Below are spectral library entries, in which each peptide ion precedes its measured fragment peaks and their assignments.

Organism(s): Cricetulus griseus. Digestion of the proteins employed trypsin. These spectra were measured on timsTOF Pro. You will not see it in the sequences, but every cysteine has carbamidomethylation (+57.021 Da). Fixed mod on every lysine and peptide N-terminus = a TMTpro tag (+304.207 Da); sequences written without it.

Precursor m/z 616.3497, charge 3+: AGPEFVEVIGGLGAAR
m=120.082 i=100 (F immonium), m=141.094 i=19, m=158.094 i=24 (y1-NH3), m=169.100 i=20,
m=171.114 i=16, m=174.066 i=4, m=183.113 i=4, m=185.167 i=4,
m=187.110 i=6, m=189.110 i=3, m=197.108 i=3, m=200.140 i=2,
m=205.100 i=7, m=213.142 i=4, m=229.151 i=8, m=230.167 i=2,
m=247.077 i=3, m=253.238 i=48, m=255.250 i=57, m=257.254 i=62,
m=259.179 i=70, m=261.270 i=67, m=265.284 i=63, m=283.144 i=2,
m=285.159 i=8, m=303.133 i=5, m=305.181 i=6, m=309.215 i=5,
m=346.144 i=3, m=347.301 i=7, m=348.259 i=4 (a1), m=349.230 i=15,
m=354.211 i=3, m=371.226 i=12, m=374.219 i=2 (y4), m=376.254 i=3 (b1),
m=401.236 i=8, m=418.295 i=3, m=427.164 i=6, m=433.272 i=17 (b2),
m=434.266 i=10, m=451.294 i=3, m=455.258 i=2, m=457.248 i=4,
m=458.310 i=7, m=479.282 i=2, m=485.218 i=2, m=487.292 i=2 (y5),
m=491.302 i=2, m=505.293 i=14, m=517.367 i=2, m=521.268 i=4,
m=530.272 i=2, m=531.364 i=2, m=537.283 i=2, m=544.316 i=5 (y6),
m=546.359 i=2, m=573.328 i=10, m=584.315 i=3 (y7-NH3), m=591.342 i=8,
m=601.340 i=31 (y7), m=604.356 i=3, m=609.360 i=2, m=618.337 i=3,
m=619.336 i=20, m=631.376 i=8 (a4), m=645.350 i=2, m=655.354 i=3,
m=658.368 i=4, m=659.368 i=50 (b4), m=669.424 i=2, m=683.345 i=2,
m=686.377 i=2, m=696.410 i=3, m=704.386 i=8, m=714.427 i=29 (y8),
m=719.466 i=3, m=728.341 i=2, m=738.405 i=5, m=741.377 i=2,
m=747.467 i=3, m=766.405 i=5, m=778.440 i=15 (a5), m=803.446 i=4,
m=806.435 i=31 (b5), m=813.495 i=6 (y9), m=818.483 i=2, m=861.463 i=3,
m=877.532 i=2, m=905.506 i=11 (b6), m=917.493 i=16, m=919.439 i=3,
m=924.522 i=4 (y10-H2O), m=942.541 i=4 (y10), m=971.494 i=2, m=988.527 i=6,
m=1020.554 i=2, m=1034.544 i=5 (b7), m=1085.577 i=2, m=1113.706 i=3
Confidence: 0.99